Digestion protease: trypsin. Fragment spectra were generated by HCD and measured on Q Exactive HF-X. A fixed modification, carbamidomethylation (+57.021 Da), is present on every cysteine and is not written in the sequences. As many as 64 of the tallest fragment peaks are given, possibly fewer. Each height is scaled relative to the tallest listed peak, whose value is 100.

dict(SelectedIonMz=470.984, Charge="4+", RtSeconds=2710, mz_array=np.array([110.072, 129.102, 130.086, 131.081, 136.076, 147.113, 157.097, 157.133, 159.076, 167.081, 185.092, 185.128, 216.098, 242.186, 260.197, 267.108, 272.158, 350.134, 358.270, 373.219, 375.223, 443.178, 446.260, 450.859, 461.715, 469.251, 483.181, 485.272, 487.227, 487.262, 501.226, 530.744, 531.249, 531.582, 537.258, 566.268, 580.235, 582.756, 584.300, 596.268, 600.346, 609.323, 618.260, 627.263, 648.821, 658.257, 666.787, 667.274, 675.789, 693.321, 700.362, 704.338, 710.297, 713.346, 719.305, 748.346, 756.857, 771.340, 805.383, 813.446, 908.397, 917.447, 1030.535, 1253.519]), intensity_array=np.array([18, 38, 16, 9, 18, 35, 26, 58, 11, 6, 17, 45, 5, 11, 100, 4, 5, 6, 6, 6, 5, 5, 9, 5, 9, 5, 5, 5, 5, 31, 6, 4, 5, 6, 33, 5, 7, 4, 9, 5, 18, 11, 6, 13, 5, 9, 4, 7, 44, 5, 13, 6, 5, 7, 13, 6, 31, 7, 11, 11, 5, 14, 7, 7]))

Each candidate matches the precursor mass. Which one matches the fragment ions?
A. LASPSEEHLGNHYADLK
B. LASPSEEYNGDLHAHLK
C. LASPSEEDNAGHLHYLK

Result: A, LASPSEEHLGNHYADLK.

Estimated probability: 0.99
Explained peaks:
260.197 y2
157.133 a2
185.128 b2
129.102 y1-H2O
147.113 y1
537.258 y14+++
756.857 y13++
157.097 internal SP-CO
110.072 Imm-H
136.076 Imm-Y
185.092 internal SP
130.086 y1-NH3
917.447 y8
242.186 y2-H2O
159.076 internal AS
805.383 y14++
609.323 y5
131.081 internal AS-CO
584.300 y10++
446.260 y4
580.235 internal PSEEH
1030.535 y9
713.346 y12++
167.081 internal SP-H2O
350.134 internal YAD
748.346 y13-NH3++
704.338 y12-H2O++
483.181 internal SEEH
648.821 y11++
566.268 y15+++
375.223 y3
693.321 internal PSEEHL
272.158 b3
443.178 internal PSEE
267.108 internal EH
Likely co-fragmented peptide: TNLKGDALLNTPR [z=3] - b2 216.098, y3 373.219, y4 487.262, y5 600.346, b7 700.362, b8 813.446